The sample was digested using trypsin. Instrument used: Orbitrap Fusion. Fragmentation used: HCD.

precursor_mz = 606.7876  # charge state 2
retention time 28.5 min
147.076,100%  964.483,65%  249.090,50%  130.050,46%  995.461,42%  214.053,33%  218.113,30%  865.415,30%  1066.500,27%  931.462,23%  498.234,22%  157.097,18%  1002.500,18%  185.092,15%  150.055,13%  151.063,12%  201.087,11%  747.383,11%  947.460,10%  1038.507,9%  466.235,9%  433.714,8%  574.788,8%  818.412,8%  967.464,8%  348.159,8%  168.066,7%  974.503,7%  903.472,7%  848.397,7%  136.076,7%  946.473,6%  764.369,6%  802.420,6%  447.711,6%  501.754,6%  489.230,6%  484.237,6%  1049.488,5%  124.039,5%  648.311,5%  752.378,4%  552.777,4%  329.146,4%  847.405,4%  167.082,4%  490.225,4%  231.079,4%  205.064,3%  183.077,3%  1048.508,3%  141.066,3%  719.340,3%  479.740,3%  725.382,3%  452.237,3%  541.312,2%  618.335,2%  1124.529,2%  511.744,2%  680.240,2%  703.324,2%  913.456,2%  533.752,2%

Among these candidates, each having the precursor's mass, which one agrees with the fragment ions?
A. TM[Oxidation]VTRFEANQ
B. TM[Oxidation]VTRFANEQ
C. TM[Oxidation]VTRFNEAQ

Which one? C, TM[Oxidation]VTRFNEAQ. b and y ions matched to peaks: 9 for A, 9 for B and 13 for C.

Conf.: 99%
Annotated peaks:
y1-NH3	130.050
y1	147.076
b2-CH4SO	185.092
y2-NH3	201.087
y2	218.113
b2-H2O	231.079
b2	249.090
y3-H2O	329.146
b3	348.159
b7²⁺	433.714
b8-H2O²⁺	489.230
b8²⁺	498.234
b9²⁺	533.752
b5-CH4SO	541.312
precursor-CH4SO²⁺	574.788
b6	752.378
y6	764.369
b7-CH4SO	802.420
y7-H2O	847.405
y7	865.415
b8-CH4SO	931.462
y8-H2O	946.473
y8-NH3	947.460
y8	964.483
a8	967.464
b8	995.461
b9-CH4SO	1002.500
a9	1038.507
b9	1066.500